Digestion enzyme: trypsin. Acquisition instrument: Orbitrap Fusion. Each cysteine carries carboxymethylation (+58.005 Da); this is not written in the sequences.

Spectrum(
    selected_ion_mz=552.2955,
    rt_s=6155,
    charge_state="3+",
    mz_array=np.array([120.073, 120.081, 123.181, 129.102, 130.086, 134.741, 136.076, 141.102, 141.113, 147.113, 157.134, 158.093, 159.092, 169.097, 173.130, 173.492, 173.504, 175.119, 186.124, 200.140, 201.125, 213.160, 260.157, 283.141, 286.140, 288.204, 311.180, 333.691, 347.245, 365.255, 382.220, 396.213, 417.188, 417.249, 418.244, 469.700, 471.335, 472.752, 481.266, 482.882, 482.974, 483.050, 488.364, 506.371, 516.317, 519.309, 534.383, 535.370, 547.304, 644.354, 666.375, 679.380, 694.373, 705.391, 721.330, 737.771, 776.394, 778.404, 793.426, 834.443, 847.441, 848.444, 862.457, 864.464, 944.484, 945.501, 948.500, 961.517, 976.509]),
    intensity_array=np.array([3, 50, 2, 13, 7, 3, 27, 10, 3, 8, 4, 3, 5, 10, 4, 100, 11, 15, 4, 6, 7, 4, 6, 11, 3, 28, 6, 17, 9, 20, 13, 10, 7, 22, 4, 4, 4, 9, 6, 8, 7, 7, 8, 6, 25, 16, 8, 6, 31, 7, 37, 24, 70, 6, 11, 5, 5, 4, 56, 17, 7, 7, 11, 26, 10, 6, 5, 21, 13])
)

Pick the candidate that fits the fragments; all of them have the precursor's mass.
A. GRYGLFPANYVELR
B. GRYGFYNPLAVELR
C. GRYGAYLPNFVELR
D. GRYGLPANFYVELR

A. A count of matched b and y ions gives 14 for A, 4 for B, 4 for C and 8 for D.

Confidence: very strong, 99%
Assigned peaks:
m/z 120.081: immonium F
m/z 136.076: immonium Y
m/z 141.102: int. PA-CO
m/z 158.093: y1-NH3+
m/z 169.097: int. PA
m/z 175.119: y1+
m/z 283.141: int. PAN
m/z 288.204: y2+
m/z 396.213: b7++
m/z 417.188: b4-NH3+
m/z 417.249: y3+
m/z 472.752: y8-NH3++
m/z 481.266: y8++
m/z 516.317: y4+
m/z 519.309: a5+
m/z 547.304: b5+
m/z 666.375: a6+
m/z 679.380: y5+
m/z 694.373: b6+
m/z 776.394: y6-NH3+
m/z 793.426: y6+
m/z 847.441: y7-NH3+
m/z 848.444: y7-NH3+ isotope
m/z 862.457: b8+
m/z 864.464: y7+
m/z 944.484: y8-NH3+
m/z 961.517: y8+
m/z 976.509: b9+